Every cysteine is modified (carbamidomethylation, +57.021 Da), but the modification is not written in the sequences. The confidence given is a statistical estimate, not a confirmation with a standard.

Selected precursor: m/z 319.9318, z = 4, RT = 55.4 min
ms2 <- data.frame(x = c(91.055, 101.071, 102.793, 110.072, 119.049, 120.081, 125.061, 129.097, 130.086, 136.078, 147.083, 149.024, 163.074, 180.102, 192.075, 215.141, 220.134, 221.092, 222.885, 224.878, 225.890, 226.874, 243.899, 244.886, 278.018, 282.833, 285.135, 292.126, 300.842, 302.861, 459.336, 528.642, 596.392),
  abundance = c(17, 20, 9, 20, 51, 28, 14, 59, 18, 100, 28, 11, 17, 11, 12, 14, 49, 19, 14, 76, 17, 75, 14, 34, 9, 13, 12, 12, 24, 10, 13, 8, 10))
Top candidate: YGAEIFHALKK
Chance of being right: 90%
Modifications: none | Formula: C61H93N15O15 | Theoretical neutral mass: 1275.6976 Da | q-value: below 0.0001 | Protein: Enolase (eno, Q97QS2) | Position in protein: 181-191 | Organism: Streptococcus pneumoniae | Order not fixed by the main ion series: Y1-G2, E4-F6, A8-K11
Annotation: 459.336 y4, 596.392 y5, 221.092 b2, 292.126 b3, 130.086 y1-NH3, 110.072 imm H, 120.081 imm F, 136.078 imm Y

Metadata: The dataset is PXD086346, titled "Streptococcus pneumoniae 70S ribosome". Species of origin: Streptococcus pneumoniae TIGR4. Peptides were generated by digestion with trypsin. The spectra were recorded on Q Exactive HF.